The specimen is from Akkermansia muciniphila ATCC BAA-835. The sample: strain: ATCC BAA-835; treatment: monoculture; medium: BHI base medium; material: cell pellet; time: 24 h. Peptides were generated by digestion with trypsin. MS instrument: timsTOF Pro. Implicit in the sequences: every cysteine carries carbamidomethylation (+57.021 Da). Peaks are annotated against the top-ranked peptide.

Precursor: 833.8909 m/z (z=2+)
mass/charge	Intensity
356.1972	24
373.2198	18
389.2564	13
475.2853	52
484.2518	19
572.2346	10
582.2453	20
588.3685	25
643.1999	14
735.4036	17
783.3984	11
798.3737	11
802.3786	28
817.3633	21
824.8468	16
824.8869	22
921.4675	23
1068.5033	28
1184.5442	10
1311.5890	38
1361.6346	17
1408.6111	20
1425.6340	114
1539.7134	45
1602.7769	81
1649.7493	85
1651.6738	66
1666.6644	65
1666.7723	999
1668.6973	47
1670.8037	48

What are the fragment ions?
475.2853 [y4] | 588.3685 [y5 +L] | 735.4036 [y6 +M(+15.99)] | 921.4675 [y8 +GE] | 1068.5033 [y9 +M(+15.99)] | 1311.5890 [y11 +QD] | 1425.6340 [y12 +N] | 798.3737 [y14^2 +GL] | 356.1972 [b4] | 484.2518 [b5 +Q] | 1361.6346 [y12-CH4SO] | 1408.6111 [y12-NH3] | 582.2453 [b6-NH3] | 824.8869 [parent-H2O^2] | 1666.7723 [parent]

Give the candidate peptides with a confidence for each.
#1 AGLNQDM(+15.99)GEM(+15.99)LSLQK, 0.99

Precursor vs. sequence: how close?
Taking 833.8924 as the calculated m/z, the error equals -1.8 ppm.